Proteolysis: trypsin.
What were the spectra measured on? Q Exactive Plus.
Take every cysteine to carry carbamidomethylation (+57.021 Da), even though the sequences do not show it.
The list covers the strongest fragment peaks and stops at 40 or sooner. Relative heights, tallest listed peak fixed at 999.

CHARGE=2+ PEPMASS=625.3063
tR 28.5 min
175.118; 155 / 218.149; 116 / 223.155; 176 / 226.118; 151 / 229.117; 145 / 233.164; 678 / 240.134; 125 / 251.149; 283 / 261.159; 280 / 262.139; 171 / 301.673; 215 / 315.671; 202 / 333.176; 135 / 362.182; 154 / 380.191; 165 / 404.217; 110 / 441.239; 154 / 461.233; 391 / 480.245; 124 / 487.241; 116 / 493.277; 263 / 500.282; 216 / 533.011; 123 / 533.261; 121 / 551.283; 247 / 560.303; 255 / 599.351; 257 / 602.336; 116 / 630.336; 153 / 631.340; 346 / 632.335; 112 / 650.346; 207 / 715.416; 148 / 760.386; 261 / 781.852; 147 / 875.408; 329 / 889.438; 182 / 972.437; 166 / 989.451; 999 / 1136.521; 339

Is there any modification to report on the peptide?
Modifications to report: none.

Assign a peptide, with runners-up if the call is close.
IFNDEAVGGEAK, near certain, 99%

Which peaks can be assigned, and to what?
218.15 is y2; 404.22 is y4; 461.23 is y5; 560.30 is y6; 631.34 is y7; 760.39 is y8; 875.41 is y9; 989.45 is y10; 1136.52 is y11; 261.16 is b2; 233.16 is a2

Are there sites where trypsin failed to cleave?
None present.

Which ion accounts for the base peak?
m/z 989.451: y10, the last 10 residues (NDEAVGGEAK), charge 1+.

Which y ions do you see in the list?
y2, y4, y5, y6, y7, y8, y9, y10 and y11.